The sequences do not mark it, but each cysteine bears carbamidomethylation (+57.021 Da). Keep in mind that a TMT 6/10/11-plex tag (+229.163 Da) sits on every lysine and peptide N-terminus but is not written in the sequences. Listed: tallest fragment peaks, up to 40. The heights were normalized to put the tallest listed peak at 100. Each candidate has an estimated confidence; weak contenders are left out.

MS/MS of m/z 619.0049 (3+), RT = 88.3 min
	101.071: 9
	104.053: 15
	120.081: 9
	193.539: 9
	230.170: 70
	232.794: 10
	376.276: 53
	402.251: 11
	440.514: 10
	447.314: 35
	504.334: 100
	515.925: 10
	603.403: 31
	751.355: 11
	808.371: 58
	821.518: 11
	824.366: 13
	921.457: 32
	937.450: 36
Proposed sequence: SMSTDGLM(+15.99)ALVGAK, strong, 85% / SM(+15.99)STDGLMALVGAK, very weak, 15%
Formula: C73[13C]8H141N17[15N]2O25S2 | Monoisotopic mass: 1853.9997 Da | Precursor mass error: -3.7 ppm | Share of listed intensity explained: 76% | Cleavages seen: 7 of 13 | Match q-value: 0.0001 | Organism: Danio rerio | Precursor neutral mass: 1853.993 Da | Residues the ladder does not order: S1-D5, M8-L10
Assignments (first sequence): 104.053 immonium M | 230.170 cleaved tag | 376.276 y1 | 447.314 y2 | 504.334 y3 | 603.403 y4 | 751.355 b5 | 808.371 b6 | 921.457 b7

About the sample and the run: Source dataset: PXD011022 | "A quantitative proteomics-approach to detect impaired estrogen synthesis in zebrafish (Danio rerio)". Species: Danio rerio. Conditions of this sample: material: testis; time: 21 days exposure. The peptides come from proteins digested with trypsin. Run on Q Exactive.